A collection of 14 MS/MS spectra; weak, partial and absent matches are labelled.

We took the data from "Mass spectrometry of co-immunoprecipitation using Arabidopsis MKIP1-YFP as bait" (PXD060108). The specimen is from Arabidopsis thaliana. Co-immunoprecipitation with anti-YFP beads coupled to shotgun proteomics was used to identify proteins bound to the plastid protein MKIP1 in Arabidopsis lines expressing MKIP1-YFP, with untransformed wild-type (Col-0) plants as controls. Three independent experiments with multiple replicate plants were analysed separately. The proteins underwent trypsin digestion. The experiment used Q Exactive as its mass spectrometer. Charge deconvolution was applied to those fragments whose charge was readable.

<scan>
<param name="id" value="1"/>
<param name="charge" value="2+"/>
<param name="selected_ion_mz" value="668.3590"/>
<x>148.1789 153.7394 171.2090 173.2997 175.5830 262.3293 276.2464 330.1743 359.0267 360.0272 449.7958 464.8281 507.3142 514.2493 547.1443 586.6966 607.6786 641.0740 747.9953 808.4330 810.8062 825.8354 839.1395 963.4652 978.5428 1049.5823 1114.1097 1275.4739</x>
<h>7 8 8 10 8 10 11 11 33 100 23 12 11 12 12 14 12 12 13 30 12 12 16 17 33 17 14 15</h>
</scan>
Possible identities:
1) ASGAAAVTSTTLASK, 0.60
2) none of these, 0.40
Measured neutral mass: 1334.703 Da
Peak identities:
y8: 808.4330
y10: 978.5428
y11: 1049.5823

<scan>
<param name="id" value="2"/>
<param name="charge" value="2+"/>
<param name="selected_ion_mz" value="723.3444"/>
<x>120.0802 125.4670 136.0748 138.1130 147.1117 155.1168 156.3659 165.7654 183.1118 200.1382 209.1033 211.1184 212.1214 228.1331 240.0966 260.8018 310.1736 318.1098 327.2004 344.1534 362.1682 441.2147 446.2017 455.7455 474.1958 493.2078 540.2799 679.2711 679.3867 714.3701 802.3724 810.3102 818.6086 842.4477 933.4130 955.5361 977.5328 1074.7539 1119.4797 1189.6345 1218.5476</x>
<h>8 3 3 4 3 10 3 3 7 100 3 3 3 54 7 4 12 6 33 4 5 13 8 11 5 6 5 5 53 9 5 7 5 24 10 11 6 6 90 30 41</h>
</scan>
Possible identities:
1) NLVDAMFDVMYK, 0.99
Formula: C65H100N14O19S2
Error: +0.8 ppm
Bonds covered: 8 of 11
Measured neutral mass: 1444.674 Da
Residues whose order the peaks leave open: N1-L2, D4-A5, F7-D8
Peak identities:
y1: 147.1117
y2: 310.1736
y3: 441.2147
y4: 540.2799
y6: 802.3724
y7: 933.4130
y9: 1119.4797
y10: 1218.5476
b2: 228.1331
b3: 327.2004
a2: 200.1382
int. DAM: 318.1098
int. FDV: 362.1682
int. MFDV: 493.2078
F immonium: 120.0802
Y immonium: 136.0748

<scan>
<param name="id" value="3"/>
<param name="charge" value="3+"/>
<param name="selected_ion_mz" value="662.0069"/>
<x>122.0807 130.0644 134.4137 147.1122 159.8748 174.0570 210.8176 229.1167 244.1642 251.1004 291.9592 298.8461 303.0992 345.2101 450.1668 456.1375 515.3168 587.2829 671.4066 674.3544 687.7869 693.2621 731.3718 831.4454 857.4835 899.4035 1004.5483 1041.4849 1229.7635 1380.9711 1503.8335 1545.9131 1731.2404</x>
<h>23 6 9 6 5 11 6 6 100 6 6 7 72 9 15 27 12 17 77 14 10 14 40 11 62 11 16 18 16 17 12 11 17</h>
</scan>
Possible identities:
1) LENQDAIDAAIVGMLADPK, 0.65
2) IENQDAIDAAIVGMLADPK, 0.25
The I/L forms fit the peaks equally well.
Measured neutral mass: 1982.999 Da
Peak identities for the first candidate:
y1: 147.1122
y2: 244.1642
y6: 674.3544
y7: 731.3718
b8: 899.4035
b10: 1041.4849

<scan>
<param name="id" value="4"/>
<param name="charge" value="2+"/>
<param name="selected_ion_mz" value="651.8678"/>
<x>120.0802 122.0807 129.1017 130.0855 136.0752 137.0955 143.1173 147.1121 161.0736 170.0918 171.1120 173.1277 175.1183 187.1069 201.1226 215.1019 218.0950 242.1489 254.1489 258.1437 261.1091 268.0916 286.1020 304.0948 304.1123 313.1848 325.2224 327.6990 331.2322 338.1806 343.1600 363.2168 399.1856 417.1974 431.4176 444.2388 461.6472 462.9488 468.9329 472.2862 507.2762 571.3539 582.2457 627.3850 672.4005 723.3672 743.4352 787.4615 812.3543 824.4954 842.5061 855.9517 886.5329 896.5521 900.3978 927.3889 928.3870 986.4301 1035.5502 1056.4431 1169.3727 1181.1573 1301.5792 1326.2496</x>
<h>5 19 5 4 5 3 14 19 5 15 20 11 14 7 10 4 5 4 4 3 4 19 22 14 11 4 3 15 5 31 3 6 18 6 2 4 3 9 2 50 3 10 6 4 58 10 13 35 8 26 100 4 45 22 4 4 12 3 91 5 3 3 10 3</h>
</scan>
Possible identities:
1) [Acetyl]-SSSIVSQLQALK, 0.90
Formula: C56H99N15O20
Error: +1.5 ppm
Bonds covered: 5 of 11
Measured neutral mass: 1301.721 Da
Residues whose order the peaks leave open: S1-S3, S6-Q9, A10-L11
Peak identities:
y1: 147.1121
y3: 331.2322
y7: 787.4615
y8: 886.5329
b3: 304.1123
b4: 417.1974
y1-H2O: 129.1017
y1-NH3: 130.0855
b3-H2O: 286.1020
b4-H2O: 399.1856

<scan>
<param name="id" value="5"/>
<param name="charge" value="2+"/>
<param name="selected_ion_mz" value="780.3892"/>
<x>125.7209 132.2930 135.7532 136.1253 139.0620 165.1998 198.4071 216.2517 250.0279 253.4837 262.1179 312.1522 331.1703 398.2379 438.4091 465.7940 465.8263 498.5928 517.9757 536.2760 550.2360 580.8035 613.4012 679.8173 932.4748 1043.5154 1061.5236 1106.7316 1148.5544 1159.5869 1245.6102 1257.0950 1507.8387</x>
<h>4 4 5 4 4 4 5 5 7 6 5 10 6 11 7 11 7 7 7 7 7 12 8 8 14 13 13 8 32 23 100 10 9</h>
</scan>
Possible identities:
1) LSNPSETQSAFGPPK, 0.90
Formula: C68H106N18O24
Error: +0.7 ppm
Bonds covered: 5 of 14
Measured neutral mass: 1558.764 Da
Residues whose order the peaks leave open: L1-N3, T7-F11, G12-K15
Peak identities:
y4: 398.2379
y9: 932.4748
y10: 1061.5236
y11: 1148.5544
y12: 1245.6102
y10-H2O: 1043.5154

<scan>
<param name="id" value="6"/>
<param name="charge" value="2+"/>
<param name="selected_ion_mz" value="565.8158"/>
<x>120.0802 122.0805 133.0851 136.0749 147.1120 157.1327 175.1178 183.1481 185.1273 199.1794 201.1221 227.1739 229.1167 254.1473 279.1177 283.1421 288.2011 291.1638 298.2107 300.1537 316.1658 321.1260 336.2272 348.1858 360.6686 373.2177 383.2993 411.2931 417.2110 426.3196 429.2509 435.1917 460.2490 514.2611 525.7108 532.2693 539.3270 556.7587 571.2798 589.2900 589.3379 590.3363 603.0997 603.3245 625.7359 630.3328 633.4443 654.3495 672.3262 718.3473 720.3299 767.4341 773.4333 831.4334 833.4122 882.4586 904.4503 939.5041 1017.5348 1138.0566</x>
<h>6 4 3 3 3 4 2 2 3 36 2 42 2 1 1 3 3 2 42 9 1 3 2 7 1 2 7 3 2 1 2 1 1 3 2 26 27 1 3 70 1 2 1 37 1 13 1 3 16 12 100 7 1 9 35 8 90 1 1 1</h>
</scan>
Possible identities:
1) LLAIMGPSGSGK, 0.95
Formula: C49H87N13O15S
Error: +0.5 ppm
Bonds covered: 9 of 11
Measured neutral mass: 1129.617 Da
Residues whose order the peaks leave open: P7-S8, S10-G11
Peak identities:
y1: 147.1120
y3: 291.1638
y4: 348.1858
y6: 532.2693
y7: 589.2900
y8: 720.3299
y8²⁺: 360.6686
y9: 833.4122
y9²⁺: 417.2110
y10: 904.4503
y11: 1017.5348
b2: 227.1739
b3: 298.2107
b4: 411.2931
y6-H2O: 514.2611
y7-H2O: 571.2798
a2: 199.1794
a4: 383.2993
int. LA-CO: 157.1327
int. LA: 185.1273
int. AIM: 316.1658
int. LAIM: 429.2509

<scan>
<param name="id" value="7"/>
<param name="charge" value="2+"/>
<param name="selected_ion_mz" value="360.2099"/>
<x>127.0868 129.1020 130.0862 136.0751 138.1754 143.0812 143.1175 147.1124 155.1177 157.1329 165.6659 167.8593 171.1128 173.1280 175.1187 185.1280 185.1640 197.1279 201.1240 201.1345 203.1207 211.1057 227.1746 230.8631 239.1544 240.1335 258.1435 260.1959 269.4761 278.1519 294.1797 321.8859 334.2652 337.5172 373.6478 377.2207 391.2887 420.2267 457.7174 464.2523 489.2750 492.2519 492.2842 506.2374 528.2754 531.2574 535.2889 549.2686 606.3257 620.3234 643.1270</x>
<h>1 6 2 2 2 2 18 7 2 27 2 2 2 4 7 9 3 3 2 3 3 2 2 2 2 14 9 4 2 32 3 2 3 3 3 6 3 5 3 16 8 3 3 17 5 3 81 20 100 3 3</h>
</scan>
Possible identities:
1) LAASVMK, 0.99
Formula: C31H58N8O9S
Error: +0.7 ppm
Bonds covered: 6 of 6
Measured neutral mass: 718.405 Da
Residues whose order the peaks leave open: none
Peak identities:
y1: 147.1124
y2: 278.1519
y3: 377.2207
y4: 464.2523
y5: 535.2889
y6: 606.3257
b2: 185.1280
y1-H2O: 129.1020
y1-NH3: 130.0862
a2: 157.1329
int. AA: 143.0812
int. ASV-H2O: 240.1335
int. ASV: 258.1435

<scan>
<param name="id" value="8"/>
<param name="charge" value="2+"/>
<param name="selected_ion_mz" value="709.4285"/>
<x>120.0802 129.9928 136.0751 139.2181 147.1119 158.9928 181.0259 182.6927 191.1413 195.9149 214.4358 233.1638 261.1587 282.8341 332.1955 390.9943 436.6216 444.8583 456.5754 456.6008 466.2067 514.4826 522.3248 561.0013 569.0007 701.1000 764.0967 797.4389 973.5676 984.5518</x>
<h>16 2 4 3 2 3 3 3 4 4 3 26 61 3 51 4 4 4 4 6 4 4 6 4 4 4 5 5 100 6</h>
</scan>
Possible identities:
1) FLALPGPSLVLYK, 0.90
Formula: C71H112N14O16
Error: +3.1 ppm
Bonds covered: 5 of 12
Measured neutral mass: 1416.842 Da
Residues whose order the peaks leave open: F1-L2, P5-L9, V10-Y12
Peak identities:
y1: 147.1119
y4: 522.3248
y9: 973.5676
b2: 261.1587
b3: 332.1955
a2: 233.1638
F immonium: 120.0802
Y immonium: 136.0751

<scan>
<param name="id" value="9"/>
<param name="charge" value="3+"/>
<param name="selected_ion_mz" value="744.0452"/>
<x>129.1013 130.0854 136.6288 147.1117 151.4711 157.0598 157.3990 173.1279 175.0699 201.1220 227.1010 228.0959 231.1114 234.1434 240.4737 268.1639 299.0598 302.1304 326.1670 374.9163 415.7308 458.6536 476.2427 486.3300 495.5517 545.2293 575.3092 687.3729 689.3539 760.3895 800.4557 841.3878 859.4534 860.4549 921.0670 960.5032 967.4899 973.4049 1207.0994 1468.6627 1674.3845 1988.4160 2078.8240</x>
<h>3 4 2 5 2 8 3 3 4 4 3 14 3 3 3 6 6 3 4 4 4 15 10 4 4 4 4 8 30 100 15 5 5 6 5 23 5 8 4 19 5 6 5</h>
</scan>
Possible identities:
1) SSAPEVDDTALALTVANVNQSK, 0.90
Formula: C93H156N26O37
Error: +0.6 ppm
Bonds covered: 10 of 21
Measured neutral mass: 2229.114 Da
Residues whose order the peaks leave open: A3-A10, L11-L13, N19-Q20
Peak identities:
y1: 147.1117
y2: 234.1434
y4: 476.2427
y5: 575.3092
y6: 689.3539
y7: 760.3895
y8: 859.4534
y9: 960.5032
b2: 175.0699
b10: 973.4049
y1-H2O: 129.1013
y1-NH3: 130.0854
b2-H2O: 157.0598
b3-H2O: 228.0959
int. TV-CO: 173.1279
int. TV: 201.1220
int. PE: 227.1010
int. PEV: 326.1670
y8 13C: 860.4549

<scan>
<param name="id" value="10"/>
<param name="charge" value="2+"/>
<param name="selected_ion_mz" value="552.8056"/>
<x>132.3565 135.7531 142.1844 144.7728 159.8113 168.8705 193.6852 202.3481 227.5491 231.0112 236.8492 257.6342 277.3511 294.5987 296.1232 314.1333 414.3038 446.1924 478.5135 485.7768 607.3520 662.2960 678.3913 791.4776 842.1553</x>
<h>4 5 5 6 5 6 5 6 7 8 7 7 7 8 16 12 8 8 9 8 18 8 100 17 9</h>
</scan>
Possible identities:
1) DPTLAVVAYR, 0.90
Formula: C50H81N13O15
Error: -0.8 ppm
Bonds covered: 3 of 9
Measured neutral mass: 1103.597 Da
Residues whose order the peaks leave open: D1-T3, V6-R10
Peak identities:
y5: 607.3520
y6: 678.3913
y7: 791.4776
b3: 314.1333
b3-H2O: 296.1232

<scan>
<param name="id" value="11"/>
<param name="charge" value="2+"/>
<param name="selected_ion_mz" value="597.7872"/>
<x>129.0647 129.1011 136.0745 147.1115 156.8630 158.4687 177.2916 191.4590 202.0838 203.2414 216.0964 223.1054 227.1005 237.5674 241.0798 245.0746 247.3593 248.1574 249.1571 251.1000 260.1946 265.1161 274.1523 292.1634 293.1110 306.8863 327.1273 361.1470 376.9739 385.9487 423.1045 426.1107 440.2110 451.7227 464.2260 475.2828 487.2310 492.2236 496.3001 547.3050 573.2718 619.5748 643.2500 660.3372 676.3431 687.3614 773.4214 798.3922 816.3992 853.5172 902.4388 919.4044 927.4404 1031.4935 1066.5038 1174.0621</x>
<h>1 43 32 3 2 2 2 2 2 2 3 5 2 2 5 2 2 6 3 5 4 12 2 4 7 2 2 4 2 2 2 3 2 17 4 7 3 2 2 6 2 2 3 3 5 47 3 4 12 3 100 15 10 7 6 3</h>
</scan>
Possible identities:
1) YSQEPDNITK, 0.99
Formula: C51H79N13O20
Error: +2.9 ppm
Bonds covered: 7 of 9
Measured neutral mass: 1193.560 Da
Residues whose order the peaks leave open: P5-D6, N7-I8
Peak identities:
y1: 147.1115
y2: 248.1574
y4: 475.2828
y6: 687.3614
y7: 816.3992
y9: 1031.4935
b2: 251.1000
y1-H2O: 129.1011
y7-H2O: 798.3922
y8-NH3: 927.4404
b3-H2O: 361.1470
a2: 223.1054
int. PDN: 327.1273
int. PDNI: 440.2110
Y immonium: 136.0745

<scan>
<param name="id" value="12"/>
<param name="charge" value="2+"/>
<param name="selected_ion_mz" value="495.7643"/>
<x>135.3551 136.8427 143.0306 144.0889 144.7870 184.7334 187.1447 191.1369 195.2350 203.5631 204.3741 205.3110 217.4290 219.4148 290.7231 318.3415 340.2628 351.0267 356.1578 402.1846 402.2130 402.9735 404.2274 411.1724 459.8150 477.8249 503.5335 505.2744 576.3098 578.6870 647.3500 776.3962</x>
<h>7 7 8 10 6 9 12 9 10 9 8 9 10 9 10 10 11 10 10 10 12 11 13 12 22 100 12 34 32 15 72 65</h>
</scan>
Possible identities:
1) ITEAATGTAR, 0.99
Formula: C40H71N13O16
Error: -0.1 ppm
Bonds covered: 5 of 9
Measured neutral mass: 989.514 Da
Residues whose order the peaks leave open: I1-T2, G7-R10
Peak identities:
y4: 404.2274
y5: 505.2744
y6: 576.3098
y7: 647.3500
y8: 776.3962
a2: 187.1447

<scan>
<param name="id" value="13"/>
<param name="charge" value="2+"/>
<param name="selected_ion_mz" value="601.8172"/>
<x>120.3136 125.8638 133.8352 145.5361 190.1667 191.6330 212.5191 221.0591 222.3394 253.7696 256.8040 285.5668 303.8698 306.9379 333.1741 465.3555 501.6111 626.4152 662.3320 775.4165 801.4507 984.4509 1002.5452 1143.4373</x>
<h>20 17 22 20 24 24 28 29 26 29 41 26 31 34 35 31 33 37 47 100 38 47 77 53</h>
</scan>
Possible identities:
1) AENLLDTLADK, 0.90
Formula: C51H87N13O20
Error: +0.7 ppm
Bonds covered: 4 of 10
Measured neutral mass: 1201.620 Da
Residues whose order the peaks leave open: A1-E2, N3-L4, D6-L8, A9-K11
Peak identities:
y3: 333.1741
y6: 662.3320
y7: 775.4165
y9: 1002.5452

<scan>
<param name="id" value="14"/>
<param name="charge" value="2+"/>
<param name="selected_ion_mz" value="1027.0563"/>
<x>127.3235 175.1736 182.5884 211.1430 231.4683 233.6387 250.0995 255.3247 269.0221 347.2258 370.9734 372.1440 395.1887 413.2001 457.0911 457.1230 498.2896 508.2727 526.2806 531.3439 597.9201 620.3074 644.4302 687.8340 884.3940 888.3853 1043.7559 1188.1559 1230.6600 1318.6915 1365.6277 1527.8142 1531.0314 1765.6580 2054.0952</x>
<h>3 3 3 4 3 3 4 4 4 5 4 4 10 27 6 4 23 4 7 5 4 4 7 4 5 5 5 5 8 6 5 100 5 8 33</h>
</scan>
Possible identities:
1) LPDSLPISLDDQDIAISLK, 0.90
Formula: C91H153N21O32
Error: -0.5 ppm
Bonds covered: 7 of 18
Measured neutral mass: 2052.098 Da
Residues whose order the peaks leave open: L1-P2, D3-S4, P6-S8, L9-D13, A15-I16, S17-K19
Peak identities:
y3: 347.2258
y5: 531.3439
y6: 644.4302
y11: 1230.6600
y14: 1527.8142
b2: 211.1430
b4: 413.2001
b5: 526.2806
b4-H2O: 395.1887
b5-H2O: 508.2727
a5: 498.2896